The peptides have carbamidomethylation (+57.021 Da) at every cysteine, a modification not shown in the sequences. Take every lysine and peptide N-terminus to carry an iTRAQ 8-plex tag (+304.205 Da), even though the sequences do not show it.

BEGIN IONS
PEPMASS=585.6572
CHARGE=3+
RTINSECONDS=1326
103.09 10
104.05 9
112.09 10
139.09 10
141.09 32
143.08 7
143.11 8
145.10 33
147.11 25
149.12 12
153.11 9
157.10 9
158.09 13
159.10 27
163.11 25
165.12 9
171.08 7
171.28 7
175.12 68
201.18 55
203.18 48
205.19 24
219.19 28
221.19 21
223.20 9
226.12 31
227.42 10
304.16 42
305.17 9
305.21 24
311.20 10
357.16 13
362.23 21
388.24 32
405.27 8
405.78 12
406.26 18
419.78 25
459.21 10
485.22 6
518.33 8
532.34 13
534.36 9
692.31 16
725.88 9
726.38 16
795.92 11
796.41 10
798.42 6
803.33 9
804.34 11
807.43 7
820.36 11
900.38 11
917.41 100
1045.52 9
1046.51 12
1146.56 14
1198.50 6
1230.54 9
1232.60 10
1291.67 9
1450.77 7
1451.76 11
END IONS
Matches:
1. TKPQMQEER - very high
Formula: C60[13C]14H127N21[15N]2O23S | Calculated monoisotopic mass: 1753.9606 Da | Error: -6.2 ppm | Intensity explained: 36% | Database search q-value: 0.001 | Neutral mass: 1753.950 Da | Order taken from the database: M5-E7
Labelled peaks:
m/z 104.05: Imm-M
m/z 112.09: Imm-R-NH3
m/z 158.09: y1-NH3
m/z 175.12: y1
m/z 304.16: y2
m/z 305.21: whole tag
m/z 357.16: internal PQM
m/z 406.26: b1
m/z 419.78: b2(2+)
m/z 459.21: y7(2+)
m/z 485.22: internal PQMQ
m/z 532.34: b4(2+)
m/z 692.31: y5
m/z 803.33: y6-NH3
m/z 820.36: y6
m/z 900.38: y7-NH3
m/z 917.41: y7

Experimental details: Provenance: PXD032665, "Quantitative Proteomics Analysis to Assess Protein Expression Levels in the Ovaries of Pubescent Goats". Species of origin: Capra hircus. The sample: strain: Anhui white goat; material: ovary; itraq mix: prepubertal and pubertal ovaries. enzyme=trypsin. Acquisition was done on Q Exactive HF.